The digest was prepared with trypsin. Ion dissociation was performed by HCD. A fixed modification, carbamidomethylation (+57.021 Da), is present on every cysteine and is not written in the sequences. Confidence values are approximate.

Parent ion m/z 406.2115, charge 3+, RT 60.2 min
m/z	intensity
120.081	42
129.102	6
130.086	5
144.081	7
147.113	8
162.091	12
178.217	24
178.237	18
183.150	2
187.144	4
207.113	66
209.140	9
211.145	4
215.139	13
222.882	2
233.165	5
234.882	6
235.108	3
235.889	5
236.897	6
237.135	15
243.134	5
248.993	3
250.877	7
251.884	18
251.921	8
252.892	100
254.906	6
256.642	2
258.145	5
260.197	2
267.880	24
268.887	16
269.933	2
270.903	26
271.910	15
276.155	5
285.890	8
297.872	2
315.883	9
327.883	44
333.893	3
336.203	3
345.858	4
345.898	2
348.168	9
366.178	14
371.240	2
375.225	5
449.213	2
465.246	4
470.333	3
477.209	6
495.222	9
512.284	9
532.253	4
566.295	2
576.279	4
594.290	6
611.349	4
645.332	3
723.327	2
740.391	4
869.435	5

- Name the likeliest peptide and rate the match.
  SFLEEVHVEK
Confidence: almost certain

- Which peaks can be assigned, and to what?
  y1 (147.113); y2 (276.155); y3 (375.225); y4 (512.284); y4++ (256.642); y5 (611.349); y6 (740.391); y7 (869.435); b2 (235.108); y1-H2O (129.102); y1-NH3 (130.086); y2-H2O (258.145); a2 (207.113); int. VHV (336.203); int. EVH-H2O (348.168); int. EVH (366.178); int. EVHV (465.246); int. EEVH (495.222); F immonium (120.081)

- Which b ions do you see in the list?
  b2.

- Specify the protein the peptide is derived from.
  Calcineurin-binding protein 1 (CABIN1, F4JV59), residues 889 to 898 (shared; other genes: 3).

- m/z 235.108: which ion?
  m/z 235.108 = b2; the first 2 residues (SF), charge 1+.